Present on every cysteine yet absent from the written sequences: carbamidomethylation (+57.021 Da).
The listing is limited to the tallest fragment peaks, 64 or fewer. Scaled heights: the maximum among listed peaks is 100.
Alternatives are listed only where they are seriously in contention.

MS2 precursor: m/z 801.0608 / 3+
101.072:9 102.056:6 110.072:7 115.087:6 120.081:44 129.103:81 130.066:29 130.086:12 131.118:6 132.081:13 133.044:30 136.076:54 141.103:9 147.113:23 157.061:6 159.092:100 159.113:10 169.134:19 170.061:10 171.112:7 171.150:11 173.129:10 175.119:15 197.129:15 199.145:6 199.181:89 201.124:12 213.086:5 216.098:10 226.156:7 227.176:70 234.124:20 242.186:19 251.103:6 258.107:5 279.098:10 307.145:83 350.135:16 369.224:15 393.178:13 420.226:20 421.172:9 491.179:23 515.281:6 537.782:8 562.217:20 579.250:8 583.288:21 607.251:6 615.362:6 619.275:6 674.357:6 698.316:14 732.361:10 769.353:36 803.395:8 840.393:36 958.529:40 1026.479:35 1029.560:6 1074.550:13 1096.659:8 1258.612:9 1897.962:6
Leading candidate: LIIKPDYDACSVWAADYICK (prob. 0.99)
Modifications: only the fixed ones
Formula: C109H165N25O32S2
Precursor mass error: +4.7 ppm
Backbone bonds with an ion: 11 of 19
Protein: Glucosamine-6-phosphate deaminase (nagB, A0AA87TEQ3)
Fragment annotation:
147.113	y(1)
307.145	y(2)
420.226	y(3)
583.288	y(4)
698.316	y(5)
769.353	y(6)
840.393	y(7)
1026.479	y(8)
227.176	b(2)
958.529	b(8)
1029.560	b(9)
515.281	b(9)(2+)
129.103	y(1)-H2O
130.086	y(1)-NH3
1258.612	b(11)-H2O
199.181	a(2)
213.086	int(PD)
226.156	int(KP)
242.186	int(IK)
251.103	int(DY-CO)
258.107	int(AAD)
279.098	int(DY)
350.135	int(YDA)
421.172	int(AADY)
491.179	int(PDYD)
562.217	int(PDYDA)
133.044	imm. C(cam)
136.076	imm. Y
159.092	imm. W

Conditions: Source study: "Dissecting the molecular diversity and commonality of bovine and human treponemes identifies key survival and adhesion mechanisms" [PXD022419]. Sample details: organism: Treponema sp. T19; material: cell pellet. The peptides result from digestion with trypsin. The mass spectrometer used for acquisition was Q Exactive.